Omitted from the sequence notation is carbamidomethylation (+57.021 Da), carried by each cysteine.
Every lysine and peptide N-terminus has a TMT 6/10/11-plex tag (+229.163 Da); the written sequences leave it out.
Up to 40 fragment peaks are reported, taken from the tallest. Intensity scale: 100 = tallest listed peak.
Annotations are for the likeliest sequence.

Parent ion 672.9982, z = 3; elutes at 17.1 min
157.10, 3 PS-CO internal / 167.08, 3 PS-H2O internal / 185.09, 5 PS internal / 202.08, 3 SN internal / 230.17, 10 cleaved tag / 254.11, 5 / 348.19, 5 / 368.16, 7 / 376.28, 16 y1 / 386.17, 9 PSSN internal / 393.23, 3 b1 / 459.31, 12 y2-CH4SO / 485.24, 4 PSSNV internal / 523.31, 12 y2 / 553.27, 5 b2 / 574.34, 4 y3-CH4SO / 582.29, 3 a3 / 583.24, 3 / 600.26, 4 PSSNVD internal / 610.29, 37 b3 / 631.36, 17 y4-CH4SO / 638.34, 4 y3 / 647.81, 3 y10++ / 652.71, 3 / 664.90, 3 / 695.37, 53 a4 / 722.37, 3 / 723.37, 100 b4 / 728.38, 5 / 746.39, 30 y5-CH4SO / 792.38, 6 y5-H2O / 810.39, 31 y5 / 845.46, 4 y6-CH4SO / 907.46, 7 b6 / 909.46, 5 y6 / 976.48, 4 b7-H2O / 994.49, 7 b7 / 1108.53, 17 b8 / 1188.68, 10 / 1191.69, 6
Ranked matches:
* YCGIPSSNVDGDM[+15.9949]K (99%)
Chemical formula: C79[13C]8H139N19[15N]2O29S2 | Theoretical neutral mass: 2015.9698 Da | Matched intensity: 90% | Backbone bonds with an ion: 11 of 13 | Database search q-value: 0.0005 | Protein match: Uncharacterized protein (CHLRE_09g406600v5, A8J7S1) | Position in protein: 319-332 | Residues whose order the peaks leave open: P5-S6, D10-G11

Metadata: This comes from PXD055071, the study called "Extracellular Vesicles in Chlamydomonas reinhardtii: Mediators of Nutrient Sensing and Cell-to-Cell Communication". This one is from Chlamydomonas reinhardtii. Protein cleavage by trypsin. These are HCD spectra acquired on Orbitrap Fusion.